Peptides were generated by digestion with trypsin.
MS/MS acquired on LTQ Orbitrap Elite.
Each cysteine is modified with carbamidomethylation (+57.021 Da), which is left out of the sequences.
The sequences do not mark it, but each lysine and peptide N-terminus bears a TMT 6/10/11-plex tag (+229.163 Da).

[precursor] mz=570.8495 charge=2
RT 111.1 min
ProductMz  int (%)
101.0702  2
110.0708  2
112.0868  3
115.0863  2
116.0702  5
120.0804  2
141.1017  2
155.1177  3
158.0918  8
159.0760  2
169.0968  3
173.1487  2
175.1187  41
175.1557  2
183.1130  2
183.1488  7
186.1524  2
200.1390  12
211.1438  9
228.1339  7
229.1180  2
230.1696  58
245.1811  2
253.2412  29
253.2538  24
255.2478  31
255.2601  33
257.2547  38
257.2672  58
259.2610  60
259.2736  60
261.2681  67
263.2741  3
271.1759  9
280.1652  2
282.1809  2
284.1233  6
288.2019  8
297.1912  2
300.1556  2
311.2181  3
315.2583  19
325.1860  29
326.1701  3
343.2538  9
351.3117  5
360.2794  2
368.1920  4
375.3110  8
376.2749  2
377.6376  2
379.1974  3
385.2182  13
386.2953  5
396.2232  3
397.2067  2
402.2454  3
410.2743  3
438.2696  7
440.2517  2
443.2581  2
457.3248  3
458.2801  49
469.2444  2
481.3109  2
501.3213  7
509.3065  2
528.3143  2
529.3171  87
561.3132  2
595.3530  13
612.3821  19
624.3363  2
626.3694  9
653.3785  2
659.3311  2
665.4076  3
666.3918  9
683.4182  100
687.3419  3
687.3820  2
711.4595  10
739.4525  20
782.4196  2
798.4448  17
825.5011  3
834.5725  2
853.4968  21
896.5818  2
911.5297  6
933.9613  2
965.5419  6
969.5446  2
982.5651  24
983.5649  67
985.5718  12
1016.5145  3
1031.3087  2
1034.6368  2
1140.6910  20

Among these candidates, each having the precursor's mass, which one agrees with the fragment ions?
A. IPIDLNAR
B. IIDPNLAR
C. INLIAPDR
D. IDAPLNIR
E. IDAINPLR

It's D: IDAPLNIR.

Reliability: confident, 99%
Peaks accounted for: immonium R-NH3 = 112.0868, y1-NH3 = 158.0918, y1 = 175.1187, intact tag = 230.1696, y2-NH3 = 271.1759, internal APL = 282.1809, internal DAP = 284.1233, y2 = 288.2019, a1 = 315.2583, internal PLN = 325.1860, b1 = 343.2538, y3-NH3 = 385.2182, internal APLN = 396.2232, internal DAPL = 397.2067, y3 = 402.2454, internal PLNI = 438.2696, b2 = 458.2801, a3 = 501.3213, b3 = 529.3171, y5-NH3 = 595.3530, y5 = 612.3821, b4 = 626.3694, y6-NH3 = 666.3918, y6 = 683.4182, a5 = 711.4595, b5 = 739.4525, y7 = 798.4448, a6 = 825.5011, b6 = 853.4968, p = 1140.6910